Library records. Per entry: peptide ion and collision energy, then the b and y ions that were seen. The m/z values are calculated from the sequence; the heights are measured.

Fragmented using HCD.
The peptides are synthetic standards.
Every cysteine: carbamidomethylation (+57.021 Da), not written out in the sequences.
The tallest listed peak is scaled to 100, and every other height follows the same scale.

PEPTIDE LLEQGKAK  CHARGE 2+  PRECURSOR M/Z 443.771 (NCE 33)
147.1128  28 <y1>
218.1499  11 <y2>
227.1754  27 <b2>
330.6874  4 <y6^2>
346.2449  9 <y3>
356.2180  4 <b3>
387.2294  11 <y7^2>
403.2664  29 <y4>
531.3250  32 <y5>
660.3675  100 <y6>
740.4301  2 <b7>
773.4516  43 <y7>

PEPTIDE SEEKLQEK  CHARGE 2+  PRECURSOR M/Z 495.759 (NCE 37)
147.1128  45 <y1>
217.0819  100 <b2>
276.1554  26 <y2>
346.1245  14 <b3>
404.2140  19 <y3>
517.2980  42 <y4>
645.3930  29 <y5>
774.4356  26 <y6>

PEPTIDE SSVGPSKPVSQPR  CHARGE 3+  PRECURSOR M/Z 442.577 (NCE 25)
175.0713  8 <b2>
272.1717  2 <y2>
274.1397  2 <b3>
331.1612  3 <b4>
342.1954  3 <y6^2>
406.2429  3 <y7^2>
449.7589  1 <y8^2>
487.2623  4 <y4>
498.2853  23 <y9^2>
526.7960  100 <y10^2>
576.3302  26 <y11^2>
619.8462  4 <y12^2>
683.3835  25 <y6>
898.5105  1 <y8>

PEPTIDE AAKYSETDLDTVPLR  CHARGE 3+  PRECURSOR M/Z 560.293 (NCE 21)
143.0815  5 <b2>
193.1315  8 <y3^2>
242.6657  3 <y4^2>
271.1765  3 <b3>
288.2030  1 <y2>
293.1896  3 <y5^2>
350.7030  3 <y6^2>
376.1847  2 <b7^2>
385.2558  100 <y3>
407.2451  5 <y7^2>
433.6982  22 <b8^2>
464.7585  2 <y8^2>
484.3242  26 <y4>
490.2402  13 <b9^2>
515.2824  2 <y9^2>
521.2719  3 <b5>
547.7537  22 <b10^2>
585.3719  47 <y5>
598.2775  25 <b11^2>
647.8117  3 <b12^2>
650.3144  8 <b6>
700.3988  56 <y6>
751.3621  5 <b7>
768.8989  2 <y13^2>
813.4828  6 <y7>
866.3890  39 <b8>
928.5098  2 <y8>
979.4731  5 <b9>
1094.5000  5 <b10>
1195.5477  4 <b11>
1294.6161  2 <b12>

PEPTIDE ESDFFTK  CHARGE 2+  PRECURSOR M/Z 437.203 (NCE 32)
147.1128  55 <y1>
248.1605  100 <y2>
271.6523  3 <y4^2>
372.6818  2 <y6^2>
395.2289  81 <y3>
542.2973  36 <y4>
657.3243  27 <y5>
744.3563  11 <y6>

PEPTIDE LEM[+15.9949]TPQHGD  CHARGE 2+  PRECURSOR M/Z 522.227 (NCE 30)
191.0663  3 <y2>
243.1339  72 <b2>
277.1219  2 <y5^2>
327.6457  2 <y6^2>
328.1252  43 <y3>
390.1693  21 <b3>
401.1634  17 <y7^2>
427.1973  4 <b7^2>
455.7080  2 <b8^2>
456.1837  6 <y4>
465.6847  10 <y8^2>
491.2170  11 <b4>
553.2365  100 <y5>
654.2842  51 <y6>
716.3284  3 <b6>
801.3196  85 <y7>
930.3622  24 <y8>

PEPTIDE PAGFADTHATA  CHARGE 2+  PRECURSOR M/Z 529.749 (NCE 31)
169.0972  89 <b2>
191.1026  15 <y2>
226.1186  36 <b3>
262.1397  4 <y3>
399.1825  100 <b8^2>
417.1931  2 <y8^2>
434.7010  59 <b9^2>
444.2242  6 <b5>
485.2249  32 <b10^2>
500.2463  25 <y5>
559.2511  20 <b6>
615.2733  19 <y6>
660.2988  6 <b7>
686.3104  31 <y7>
797.3577  11 <b8>
833.3788  8 <y8>
868.3948  6 <b9>
890.4003  63 <y9>
961.4374  48 <y10>

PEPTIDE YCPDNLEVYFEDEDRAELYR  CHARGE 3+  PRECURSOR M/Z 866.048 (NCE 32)
175.1190  8 <y1>
324.1013  17 <b2>
404.2272  4 <y6^2>
451.2664  5 <y3>
526.2620  5 <y8^2>
583.7755  2 <y9^2>
648.2968  1 <y10^2>
651.3461  2 <y5>
721.8309  5 <y11^2>
803.3626  16 <y12^2>
807.4471  6 <y6>
852.8969  18 <y13^2>
917.4182  20 <y14^2>
973.9601  8 <y15^2>
1030.9816  28 <y16^2>
1051.5167  4 <y8>
1088.4951  8 <y17^2>
1137.0215  100 <y18^2>

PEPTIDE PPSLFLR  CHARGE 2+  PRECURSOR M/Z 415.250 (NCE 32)
175.1190  9 <y1>
195.1128  3 <b2>
282.1448  1 <b3>
288.2030  2 <y2>
366.7238  31 <y6^2>
435.2714  9 <y3>
542.2973  2 <b5>
548.3555  16 <y4>
635.3875  52 <y5>
732.4403  100 <y6>

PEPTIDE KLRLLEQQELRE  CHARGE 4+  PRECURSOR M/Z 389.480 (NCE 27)
148.0604  6 <y1>
209.1264  2 <y3^2>
242.1863  1 <b2>
256.1894  1 <b4^2>
304.1616  56 <y2>
312.7314  20 <b5^2>
377.2527  27 <b6^2>
398.2874  1 <b3>
417.2456  100 <y3>
441.2820  43 <b7^2>
505.3113  17 <b8^2>
511.3715  1 <b4>
546.2882  45 <y4>
569.8326  3 <b9^2>
624.4556  3 <b5>
674.3468  4 <y5>
753.4981  6 <b6>
881.5567  3 <b7>

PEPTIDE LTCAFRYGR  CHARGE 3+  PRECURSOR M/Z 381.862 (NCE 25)
175.1190  1 <y1>
215.1390  4 <b2>
349.6903  2 <y5^2>
385.2088  8 <y6^2>
395.2037  2 <y3>
465.2242  66 <y7^2>
515.7480  100 <y8^2>